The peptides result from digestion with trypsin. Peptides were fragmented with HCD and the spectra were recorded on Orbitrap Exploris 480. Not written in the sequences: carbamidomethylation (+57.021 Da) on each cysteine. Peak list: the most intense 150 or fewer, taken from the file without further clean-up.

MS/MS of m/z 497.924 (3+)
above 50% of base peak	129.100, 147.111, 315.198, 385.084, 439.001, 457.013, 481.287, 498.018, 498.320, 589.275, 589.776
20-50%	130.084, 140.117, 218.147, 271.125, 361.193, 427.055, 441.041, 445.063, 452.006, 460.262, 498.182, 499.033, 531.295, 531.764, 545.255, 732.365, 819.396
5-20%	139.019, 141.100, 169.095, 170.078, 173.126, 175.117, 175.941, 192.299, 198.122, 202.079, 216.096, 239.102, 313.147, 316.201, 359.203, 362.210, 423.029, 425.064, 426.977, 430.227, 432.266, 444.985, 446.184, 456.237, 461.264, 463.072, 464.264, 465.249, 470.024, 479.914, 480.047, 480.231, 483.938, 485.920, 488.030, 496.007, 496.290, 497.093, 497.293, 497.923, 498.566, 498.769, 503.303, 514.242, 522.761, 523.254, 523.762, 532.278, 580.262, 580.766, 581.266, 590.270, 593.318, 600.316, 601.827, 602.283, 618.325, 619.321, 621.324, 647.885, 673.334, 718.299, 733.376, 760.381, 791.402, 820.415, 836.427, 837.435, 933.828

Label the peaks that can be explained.
147.111: y1 +K; 218.147: y2 +A; 315.198: y3 +P; 430.227: y4 +D; 545.255: y5 +D; 673.334: y6 +K; 760.381: y7 +S; 361.193: b3 +RGF; 460.262: b4 +V; 531.295: b5 +A; 618.325: b6 +S; 732.365: b7 +N; 819.396: b8 +S; 531.764: b10^2+ +KD; 589.275: b11^2+ +D; 129.100: y1-H2O; 130.084: y1-NH3; 600.316: b6-H2O; 465.249: b9-H2O^2+; 522.761: b10-H2O^2+; 523.254: b10-NH3^2+; 580.262: b11-H2O^2+; 580.766: b11-NH3^2+; 432.266: a4; 503.303: a5; 791.402: a8; 446.184: internal SKDD; 316.201: y3 M+1; 461.264: b4 M+1; 581.266: b11-NH3^2+ M+1; 589.776: b11^2+ M+1

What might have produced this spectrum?
RGFVASNSKDDPAK
ID confidence: 99%
Also possible: none found

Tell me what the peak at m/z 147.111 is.
m/z 147.111 is y1: the last residue (K), charge 1+.

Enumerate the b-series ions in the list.
b3, b4, b5, b6, b7, b8, b10 and b11.